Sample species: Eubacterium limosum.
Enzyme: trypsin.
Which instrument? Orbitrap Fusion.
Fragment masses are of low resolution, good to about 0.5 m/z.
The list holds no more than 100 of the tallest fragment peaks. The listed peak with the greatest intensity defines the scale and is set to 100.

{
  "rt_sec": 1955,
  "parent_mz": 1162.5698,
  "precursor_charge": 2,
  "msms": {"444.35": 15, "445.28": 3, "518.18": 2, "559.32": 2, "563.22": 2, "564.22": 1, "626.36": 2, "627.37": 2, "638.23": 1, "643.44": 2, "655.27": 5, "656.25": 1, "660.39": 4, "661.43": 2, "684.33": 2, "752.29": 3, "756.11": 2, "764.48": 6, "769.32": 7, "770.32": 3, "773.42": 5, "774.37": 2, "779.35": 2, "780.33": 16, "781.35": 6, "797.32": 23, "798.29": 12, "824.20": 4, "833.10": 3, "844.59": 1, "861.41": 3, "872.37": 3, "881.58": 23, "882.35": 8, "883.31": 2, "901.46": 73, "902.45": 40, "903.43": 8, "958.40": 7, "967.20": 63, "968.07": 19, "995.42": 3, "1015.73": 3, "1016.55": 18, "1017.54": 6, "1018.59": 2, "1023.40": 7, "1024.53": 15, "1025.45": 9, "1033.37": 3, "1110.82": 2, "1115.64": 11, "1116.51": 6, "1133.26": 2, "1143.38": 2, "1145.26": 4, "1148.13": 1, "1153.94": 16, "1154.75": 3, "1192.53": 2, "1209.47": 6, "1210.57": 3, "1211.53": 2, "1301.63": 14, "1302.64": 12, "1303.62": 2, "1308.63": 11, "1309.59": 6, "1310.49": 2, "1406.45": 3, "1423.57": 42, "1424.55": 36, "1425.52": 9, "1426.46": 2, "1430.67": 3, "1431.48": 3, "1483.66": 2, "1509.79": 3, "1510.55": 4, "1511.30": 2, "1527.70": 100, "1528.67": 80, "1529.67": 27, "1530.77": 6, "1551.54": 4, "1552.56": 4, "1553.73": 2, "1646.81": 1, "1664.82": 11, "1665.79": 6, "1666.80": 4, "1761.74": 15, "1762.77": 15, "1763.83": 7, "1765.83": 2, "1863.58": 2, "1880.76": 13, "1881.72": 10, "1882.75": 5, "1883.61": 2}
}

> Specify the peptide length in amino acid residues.
21 residues.

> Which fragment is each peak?
ion	m/z
y4	444.35
y5	559.32
y7	773.42
y9	901.46
y10	1016.55
y11	1115.64
y12	1301.63
y13	1430.67
y14	1527.70
y14^2+	764.48
y16	1761.74
y16^2+	881.58
y18^2+	967.20
y19^2+	1024.53
b5	563.22
b7	797.32
b9	1023.40
b10	1209.47
b11	1308.63
b12	1423.57
b14	1551.54
b16	1765.83
b17	1880.76
y14-18	1509.79
b7-17	780.33
b12-17	1406.45
a7	769.32
a9	995.42
y15 or b15	1664.82
y4 iso1	445.28
y7 iso1	774.37
b7-17 iso1	781.35
b7 iso1	798.29
y9 iso1	902.45
y10 iso1	1017.54
y11 iso1	1116.51
b10 iso1	1210.57
y12 iso1	1302.64
b11 iso1	1309.59
b12 iso1	1424.55
y13 iso1	1431.48
y14 iso1	1528.67
b14 iso1	1552.56
y16 iso1	1762.77
b17 iso1	1881.72

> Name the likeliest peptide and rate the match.
YLDGNPHPEWVDGALTDAVVR (99%)

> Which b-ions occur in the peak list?
b5, b7, b9, b10, b11, b12, b14, b16 and b17.

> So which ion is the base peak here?
The identity of the m/z 1527.70 peak is y14: the last 14 residues (PEWVDGALTDAVVR), charge 1+.

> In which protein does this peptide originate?
CO-methylating acetyl-CoA synthase (acsB, A0AAC9W319), residues 105 to 125.

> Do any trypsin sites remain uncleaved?
There are none.